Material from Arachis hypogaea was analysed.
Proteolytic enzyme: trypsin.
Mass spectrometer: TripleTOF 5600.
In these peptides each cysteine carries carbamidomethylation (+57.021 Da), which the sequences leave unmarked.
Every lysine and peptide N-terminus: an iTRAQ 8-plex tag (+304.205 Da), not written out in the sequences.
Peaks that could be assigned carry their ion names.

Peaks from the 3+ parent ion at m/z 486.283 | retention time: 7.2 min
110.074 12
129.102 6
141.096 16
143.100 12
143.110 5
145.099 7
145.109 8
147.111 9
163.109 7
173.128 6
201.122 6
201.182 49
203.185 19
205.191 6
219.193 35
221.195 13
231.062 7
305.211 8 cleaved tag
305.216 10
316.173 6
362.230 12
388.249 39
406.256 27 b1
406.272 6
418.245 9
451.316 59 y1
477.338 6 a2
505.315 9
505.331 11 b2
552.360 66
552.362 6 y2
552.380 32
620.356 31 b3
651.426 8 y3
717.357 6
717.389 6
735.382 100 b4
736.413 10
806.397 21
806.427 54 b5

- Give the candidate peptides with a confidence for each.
  TVDDAVTK
Match confidence: 0.99

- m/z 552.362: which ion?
  That's y2 at m/z 552.362, in other words the last 2 residues (TK), charge 1+.

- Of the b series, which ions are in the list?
  b1, b2, b3, b4 and b5.

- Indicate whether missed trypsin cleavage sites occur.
  None were missed.